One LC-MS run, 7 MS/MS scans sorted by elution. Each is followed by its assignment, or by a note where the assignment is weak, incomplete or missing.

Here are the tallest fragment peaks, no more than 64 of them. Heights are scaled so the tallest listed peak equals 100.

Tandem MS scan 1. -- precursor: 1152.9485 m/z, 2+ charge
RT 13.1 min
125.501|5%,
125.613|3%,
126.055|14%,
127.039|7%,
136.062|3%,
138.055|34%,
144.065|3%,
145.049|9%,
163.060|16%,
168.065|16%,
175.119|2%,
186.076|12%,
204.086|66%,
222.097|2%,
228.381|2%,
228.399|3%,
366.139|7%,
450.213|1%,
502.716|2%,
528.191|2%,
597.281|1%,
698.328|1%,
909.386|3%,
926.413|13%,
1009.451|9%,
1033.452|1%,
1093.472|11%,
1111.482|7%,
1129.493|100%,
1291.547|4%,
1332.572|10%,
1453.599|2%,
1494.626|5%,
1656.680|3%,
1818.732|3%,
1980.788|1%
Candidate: N(HexNAc2Hex6)NTFSGMR - 90%
Bonds covered: 4 of 7
Explained peaks:
125.501|5% ?,
125.613|3% ?,
126.055|14% ?,
127.039|7% ?,
136.062|3% ?,
138.055|34% HexNAc fragment,
144.065|3% HexNAc fragment,
145.049|9% ?,
163.060|16% ?,
168.065|16% HexNAc-2H2O,
175.119|2% y1,
186.076|12% HexNAc-H2O,
204.086|66% HexNAc,
222.097|2% ?,
228.381|2% ?,
228.399|3% ?,
366.139|7% HexHexNAc,
450.213|1% y4,
502.716|2% ?,
528.191|2% Hex2HexNAc,
597.281|1% y5,
698.328|1% y6,
909.386|3% ?,
926.413|13% Y0,
1009.451|9% ?,
1033.452|1% ?,
1093.472|11% ?,
1111.482|7% ?,
1129.493|100% Y1,
1291.547|4% ?,
1332.572|10% Y2,
1453.599|2% ?,
1494.626|5% Y3,
1656.680|3% Y4,
1818.732|3% Y5,
1980.788|1% ?

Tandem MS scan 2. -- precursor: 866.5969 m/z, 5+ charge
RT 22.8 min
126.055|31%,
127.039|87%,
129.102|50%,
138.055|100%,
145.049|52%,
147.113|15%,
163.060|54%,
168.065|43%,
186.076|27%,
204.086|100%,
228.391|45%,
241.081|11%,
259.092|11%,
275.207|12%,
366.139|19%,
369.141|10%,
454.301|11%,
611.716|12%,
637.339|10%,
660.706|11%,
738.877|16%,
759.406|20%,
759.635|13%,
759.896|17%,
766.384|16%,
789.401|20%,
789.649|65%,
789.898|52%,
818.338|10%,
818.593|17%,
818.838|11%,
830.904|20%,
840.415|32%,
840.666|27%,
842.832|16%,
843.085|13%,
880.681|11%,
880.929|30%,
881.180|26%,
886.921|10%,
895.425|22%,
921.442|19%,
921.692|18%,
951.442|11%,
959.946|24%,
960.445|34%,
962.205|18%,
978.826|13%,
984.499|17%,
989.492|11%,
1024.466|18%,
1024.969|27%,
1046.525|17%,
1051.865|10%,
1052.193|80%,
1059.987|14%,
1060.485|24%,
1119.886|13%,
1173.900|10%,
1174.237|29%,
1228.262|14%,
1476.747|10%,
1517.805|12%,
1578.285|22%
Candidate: no reliable match

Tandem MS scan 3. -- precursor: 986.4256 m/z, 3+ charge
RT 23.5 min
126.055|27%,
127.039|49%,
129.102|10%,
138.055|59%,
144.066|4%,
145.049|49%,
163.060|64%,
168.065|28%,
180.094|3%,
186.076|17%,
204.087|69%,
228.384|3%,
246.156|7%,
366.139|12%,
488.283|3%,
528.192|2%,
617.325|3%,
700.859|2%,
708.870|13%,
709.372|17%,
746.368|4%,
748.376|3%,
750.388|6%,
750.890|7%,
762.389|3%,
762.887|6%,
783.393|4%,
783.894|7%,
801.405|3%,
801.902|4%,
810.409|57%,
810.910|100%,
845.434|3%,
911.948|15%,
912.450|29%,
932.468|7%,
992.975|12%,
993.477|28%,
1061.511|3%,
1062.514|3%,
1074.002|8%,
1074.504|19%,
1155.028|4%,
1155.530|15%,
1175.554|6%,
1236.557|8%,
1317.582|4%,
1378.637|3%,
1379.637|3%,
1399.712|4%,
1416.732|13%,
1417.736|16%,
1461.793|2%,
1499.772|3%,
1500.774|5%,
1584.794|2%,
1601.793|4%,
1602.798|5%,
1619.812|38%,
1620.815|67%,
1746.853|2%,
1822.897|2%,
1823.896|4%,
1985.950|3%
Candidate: KIN(HexNAc2Hex7)ESVEELEAR - 90%
Bonds covered: 8 of 11
Explained peaks:
126.055|27% ?,
127.039|49% ?,
129.102|10% ?,
138.055|59% HexNAc fragment,
144.066|4% HexNAc fragment,
145.049|49% ?,
163.060|64% ?,
168.065|28% HexNAc-2H2O,
180.094|3% ?,
186.076|17% HexNAc-H2O,
204.087|69% HexNAc,
228.384|3% ?,
246.156|7% y2,
366.139|12% HexHexNAc,
488.283|3% y4,
528.192|2% Hex2HexNAc,
617.325|3% y5,
700.859|2% ?,
708.870|13% Y0(2+),
709.372|17% Y0(2+) isotope,
746.368|4% y6,
748.376|3% ?,
750.388|6% ?,
750.890|7% ?,
762.389|3% ?,
762.887|6% ?,
783.393|4% b7-NH3,
783.894|7% ?,
801.405|3% ?,
801.902|4% ?,
810.409|57% Y1(2+),
810.910|100% Y1(2+) isotope,
845.434|3% y7,
911.948|15% Y2(2+),
912.450|29% Y2(2+) isotope,
932.468|7% y8,
992.975|12% Y3(2+),
993.477|28% ?,
1061.511|3% y9,
1062.514|3% y9 isotope,
1074.002|8% Y4(2+),
1074.504|19% Y4(2+) isotope,
1155.028|4% Y5(2+),
1155.530|15% ?,
1175.554|6% y10,
1236.557|8% ?,
1317.582|4% ?,
1378.637|3% ?,
1379.637|3% ?,
1399.712|4% ?,
1416.732|13% Y0,
1417.736|16% Y0 isotope,
1461.793|2% ?,
1499.772|3% ?,
1500.774|5% ?,
1584.794|2% ?,
1601.793|4% ?,
1602.798|5% ?,
1619.812|38% Y1,
1620.815|67% Y1 isotope,
1746.853|2% ?,
1822.897|2% Y2,
1823.896|4% Y2 isotope,
1985.950|3% ?

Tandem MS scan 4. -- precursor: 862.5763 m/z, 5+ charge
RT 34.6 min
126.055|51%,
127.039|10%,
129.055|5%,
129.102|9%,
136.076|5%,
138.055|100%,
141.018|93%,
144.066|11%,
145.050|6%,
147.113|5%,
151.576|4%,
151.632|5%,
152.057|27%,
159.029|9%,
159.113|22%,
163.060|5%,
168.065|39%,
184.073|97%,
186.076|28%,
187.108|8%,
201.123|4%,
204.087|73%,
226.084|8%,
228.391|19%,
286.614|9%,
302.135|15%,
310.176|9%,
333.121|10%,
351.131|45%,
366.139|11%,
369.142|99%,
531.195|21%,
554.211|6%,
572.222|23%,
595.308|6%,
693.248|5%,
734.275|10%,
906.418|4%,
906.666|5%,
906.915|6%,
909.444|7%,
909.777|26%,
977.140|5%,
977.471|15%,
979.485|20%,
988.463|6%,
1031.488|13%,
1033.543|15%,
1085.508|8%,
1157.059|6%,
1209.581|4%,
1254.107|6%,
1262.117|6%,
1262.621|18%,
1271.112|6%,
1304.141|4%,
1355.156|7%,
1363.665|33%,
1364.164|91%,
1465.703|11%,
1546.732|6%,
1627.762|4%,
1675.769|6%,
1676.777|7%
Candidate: SVDITNGVKHPN(HexNAc4Hex6)SSVTYEGVEYK at M+1 - 90%
Bonds covered: 6 of 22
Explained peaks:
126.055|51% ?,
127.039|10% ?,
129.055|5% ?,
129.102|9% y1-H2O,
136.076|5% Imm-Y,
138.055|100% HexNAc fragment,
141.018|93% ?,
144.066|11% HexNAc fragment,
145.050|6% ?,
147.113|5% y1,
151.576|4% ?,
151.632|5% ?,
152.057|27% ?,
159.029|9% ?,
159.113|22% a2,
163.060|5% ?,
168.065|39% HexNAc-2H2O,
184.073|97% ?,
186.076|28% HexNAc-H2O,
187.108|8% b2,
201.123|4% ?,
204.087|73% HexNAc,
226.084|8% ?,
228.391|19% ?,
286.614|9% ?,
302.135|15% b3,
310.176|9% y2,
333.121|10% ?,
351.131|45% ?,
366.139|11% HexHexNAc,
369.142|99% ?,
531.195|21% ?,
554.211|6% ?,
572.222|23% ?,
595.308|6% y5,
693.248|5% ?,
734.275|10% ?,
906.418|4% ?,
906.666|5% ?,
906.915|6% ?,
909.444|7% Y1(3+),
909.777|26% Y1(3+) isotope,
977.140|5% Y2(3+),
977.471|15% Y2(3+) isotope,
979.485|20% ?,
988.463|6% y8,
1031.488|13% ?,
1033.543|15% b10-H2O,
1085.508|8% ?,
1157.059|6% ?,
1209.581|4% ?,
1254.107|6% ?,
1262.117|6% Y0(2+),
1262.621|18% Y0(2+) isotope,
1271.112|6% ?,
1304.141|4% ?,
1355.156|7% ?,
1363.665|33% Y1(2+),
1364.164|91% Y1(2+) isotope,
1465.703|11% ?,
1546.732|6% ?,
1627.762|4% ?,
1675.769|6% ?,
1676.777|7% ?

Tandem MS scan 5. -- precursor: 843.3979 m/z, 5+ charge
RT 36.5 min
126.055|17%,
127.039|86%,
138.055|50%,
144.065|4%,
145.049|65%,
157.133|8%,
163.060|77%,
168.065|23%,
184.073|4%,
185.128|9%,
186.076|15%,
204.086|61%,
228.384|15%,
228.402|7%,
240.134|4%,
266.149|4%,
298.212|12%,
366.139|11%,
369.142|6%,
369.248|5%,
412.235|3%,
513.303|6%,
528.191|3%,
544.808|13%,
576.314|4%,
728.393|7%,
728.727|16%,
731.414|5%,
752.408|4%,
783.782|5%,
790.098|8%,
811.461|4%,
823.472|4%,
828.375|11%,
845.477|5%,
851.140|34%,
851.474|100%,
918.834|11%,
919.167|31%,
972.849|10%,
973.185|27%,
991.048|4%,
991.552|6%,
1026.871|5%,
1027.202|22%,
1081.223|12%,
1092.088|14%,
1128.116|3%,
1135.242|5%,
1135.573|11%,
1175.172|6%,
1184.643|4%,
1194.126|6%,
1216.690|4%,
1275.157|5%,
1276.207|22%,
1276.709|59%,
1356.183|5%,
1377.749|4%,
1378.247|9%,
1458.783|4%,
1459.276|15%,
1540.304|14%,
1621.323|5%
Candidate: unassigned

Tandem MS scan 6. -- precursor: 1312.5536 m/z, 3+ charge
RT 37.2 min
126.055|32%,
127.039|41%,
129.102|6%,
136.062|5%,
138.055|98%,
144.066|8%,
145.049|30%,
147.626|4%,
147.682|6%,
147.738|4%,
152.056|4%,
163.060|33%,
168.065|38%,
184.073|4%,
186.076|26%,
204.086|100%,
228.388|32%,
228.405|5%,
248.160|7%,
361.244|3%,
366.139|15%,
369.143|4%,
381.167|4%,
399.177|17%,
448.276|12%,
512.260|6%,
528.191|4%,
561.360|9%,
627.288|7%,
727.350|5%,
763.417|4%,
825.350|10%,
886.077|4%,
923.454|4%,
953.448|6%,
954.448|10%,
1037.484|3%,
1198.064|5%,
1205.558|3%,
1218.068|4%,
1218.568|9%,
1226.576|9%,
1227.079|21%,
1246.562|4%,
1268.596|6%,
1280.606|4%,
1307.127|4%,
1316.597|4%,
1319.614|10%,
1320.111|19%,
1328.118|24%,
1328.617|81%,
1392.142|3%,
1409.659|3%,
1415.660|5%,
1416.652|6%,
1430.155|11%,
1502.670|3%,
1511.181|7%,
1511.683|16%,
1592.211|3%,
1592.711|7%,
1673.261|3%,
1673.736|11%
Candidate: no confident match

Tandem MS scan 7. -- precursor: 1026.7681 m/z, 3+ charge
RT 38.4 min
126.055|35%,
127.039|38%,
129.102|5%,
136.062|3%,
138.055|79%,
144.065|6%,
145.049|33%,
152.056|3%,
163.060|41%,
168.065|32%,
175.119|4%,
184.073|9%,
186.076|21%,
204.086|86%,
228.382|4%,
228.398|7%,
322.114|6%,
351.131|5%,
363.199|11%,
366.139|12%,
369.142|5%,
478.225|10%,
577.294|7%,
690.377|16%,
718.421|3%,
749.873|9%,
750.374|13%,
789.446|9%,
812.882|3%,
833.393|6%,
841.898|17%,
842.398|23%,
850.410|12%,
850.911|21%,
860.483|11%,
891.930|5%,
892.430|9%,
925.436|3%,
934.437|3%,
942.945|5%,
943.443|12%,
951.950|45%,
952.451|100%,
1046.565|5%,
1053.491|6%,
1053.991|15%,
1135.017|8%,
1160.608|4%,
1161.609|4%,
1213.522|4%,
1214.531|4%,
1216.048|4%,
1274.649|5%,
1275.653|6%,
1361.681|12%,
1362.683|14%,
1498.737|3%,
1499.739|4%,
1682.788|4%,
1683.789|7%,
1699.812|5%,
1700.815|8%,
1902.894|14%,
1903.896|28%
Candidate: SN(HexNAc2Hex6)HSNNWAVLVDTSR - 90%
Bonds covered: 12 of 14
Explained peaks:
126.055|35% ?,
127.039|38% ?,
129.102|5% ?,
136.062|3% ?,
138.055|79% HexNAc fragment,
144.065|6% HexNAc fragment,
145.049|33% ?,
152.056|3% ?,
163.060|41% ?,
168.065|32% HexNAc-2H2O,
175.119|4% y1,
184.073|9% b2-H2O,
186.076|21% HexNAc-H2O,
204.086|86% HexNAc,
228.382|4% ?,
228.398|7% ?,
322.114|6% b3-NH3,
351.131|5% ?,
363.199|11% y3,
366.139|12% HexHexNAc,
369.142|5% ?,
478.225|10% y4,
577.294|7% y5,
690.377|16% y6,
718.421|3% ?,
749.873|9% y13(2+),
750.374|13% y13(2+) isotope,
789.446|9% y7,
812.882|3% ?,
833.393|6% ?,
841.898|17% ?,
842.398|23% ?,
850.410|12% Y0(2+),
850.911|21% Y0(2+) isotope,
860.483|11% y8,
891.930|5% ?,
892.430|9% ?,
925.436|3% ?,
934.437|3% ?,
942.945|5% ?,
943.443|12% ?,
951.950|45% Y1(2+),
952.451|100% Y1(2+) isotope,
1046.565|5% y9,
1053.491|6% Y2(2+),
1053.991|15% ?,
1135.017|8% ?,
1160.608|4% y10,
1161.609|4% y10 isotope,
1213.522|4% ?,
1214.531|4% ?,
1216.048|4% ?,
1274.649|5% y11,
1275.653|6% y11 isotope,
1361.681|12% y12,
1362.683|14% y12 isotope,
1498.737|3% y13,
1499.739|4% y13 isotope,
1682.788|4% ?,
1683.789|7% ?,
1699.812|5% Y0,
1700.815|8% Y0 isotope,
1902.894|14% Y1,
1903.896|28% Y1 isotope

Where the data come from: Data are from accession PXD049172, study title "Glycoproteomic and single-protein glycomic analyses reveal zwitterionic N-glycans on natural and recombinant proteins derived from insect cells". Species in the dataset: Spodoptera frugiperda and Trichoplusia ni. Qualitative glycoproteomic survey of the native N-glycoproteome of insect cell lines used for recombinant protein production, looking for non-human glycan features such as phosphorylcholine and glucuronic acid. Whole-cell tryptic digests were enriched for glycopeptides by ion-pairing HILIC, and individual fractions were analysed by LC-MS/MS. These runs are fractions of a single pooled Sf9 sample. Recorded for this sample: strain: Sf9; material: whole cell lysate; medium: IPL-41 medium without additives; time: 4 days; extract: tryptic glycopeptides, IP-HILIC enriched; fraction: IP-HILIC fraction 35. Protease: trypsin. Instrument: Orbitrap Exploris 480.